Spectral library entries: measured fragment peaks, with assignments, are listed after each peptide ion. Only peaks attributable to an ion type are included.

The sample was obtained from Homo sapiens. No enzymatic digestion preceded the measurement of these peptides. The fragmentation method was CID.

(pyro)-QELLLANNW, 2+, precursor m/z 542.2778
354.167 111 b3
433.183 235 y3
439.256 162 a4
467.250 620 b4
487.195 108 y4-NH3
504.221 951 y4
580.335 999 b5
600.280 84 y5-NH3
617.305 646 y5
651.372 257 b6
730.387 72 y6
Match probability: 99%

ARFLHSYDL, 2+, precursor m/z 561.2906
223.108 68 int. SY-CO
247.129 58 y2
251.103 48 int. SY
279.098 44 int. YD
313.182 55 b5(2+)
347.693 83 b6-H2O(2+)
356.698 114 b6(2+)
366.130 107 int. SYD
429.225 180 b7-H2O(2+)
438.231 114 b7(2+)
486.738 234 b8-H2O(2+)
488.298 160 b4
495.744 999 b8(2+)
497.223 37 y4
503.188 26 int. HSYD
597.360 22 a5
616.272 31 y5-H2O
625.358 400 b5
634.284 93 y5
694.382 37 b6-H2O
712.391 122 b6
875.452 53 b7
Match probability: 99%

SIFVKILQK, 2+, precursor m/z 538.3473
173.128 326 a2
201.123 176 b2
258.144 38 y2-NH3
348.192 162 b3
388.256 45 y3
438.289 999 y7(2+)
447.260 43 b4
494.830 38 y8(2+)
501.340 167 y4
629.435 309 y5
688.440 59 b6
728.505 241 y6
801.524 63 b7
875.574 421 y7
929.585 44 b8
Match probability: 99%

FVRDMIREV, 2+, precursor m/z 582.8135
219.149 172 a2
229.118 141 y2-H2O
386.200 97 y3-NH3
403.245 100 b3
451.237 128 b7-NH3(2+)
459.752 673 b7(2+)
501.245 82 b4-NH3
515.761 251 b8-NH3(2+)
516.315 125 y4
518.273 868 b4
524.274 306 b8(2+)
573.814 101 precursor-H2O(2+)
647.356 999 y5
649.314 173 b5
745.365 84 b6-NH3
1030.516 112 b8-NH3
Match probability: 99%

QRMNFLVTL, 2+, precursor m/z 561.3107
215.139 27 y2-H2O
233.150 364 y2
332.218 48 y3
436.727 61 b7-NH3(2+)
445.240 96 b7(2+)
445.301 27 y4
486.760 144 b8-H2O(2+)
487.252 252 b8-NH3(2+)
495.764 501 b8(2+)
552.306 209 precursor-H2O(2+)
677.320 70 b5
773.379 26 b6-NH3
790.404 212 b6
871.461 25 b7-H2O
872.447 74 b7-NH3
889.472 999 b7
Match probability: 99%

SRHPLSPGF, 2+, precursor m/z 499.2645
155.082 54 int. PG
166.087 18 y1
185.092 27 int. SP
223.108 64 y2
224.102 18 int. SPG-H2O
226.130 11 b2-H2O
227.114 38 b2-NH3
242.114 37 int. SPG
244.141 91 b2
298.176 19 int. PLS
302.150 10 y3-H2O
320.161 999 y3
330.683 32 b6-H2O(2+)
339.688 28 b6(2+)
363.189 31 b3-H2O
364.172 24 b3-NH3
379.209 40 b7-H2O(2+)
381.200 251 b3
388.214 30 b7(2+)
389.182 51 y4-H2O
407.193 571 y4
407.720 28 b8-H2O(2+)
416.725 194 b8(2+)
478.252 18 b4
490.260 100 precursor-H2O(2+)
563.342 36 a5
591.337 866 b5
599.320 70 y6-H2O
617.330 228 y6
660.359 710 b6-H2O
678.369 864 b6
736.379 47 y7-H2O
754.390 67 y7
832.443 21 b8
Match probability: 99%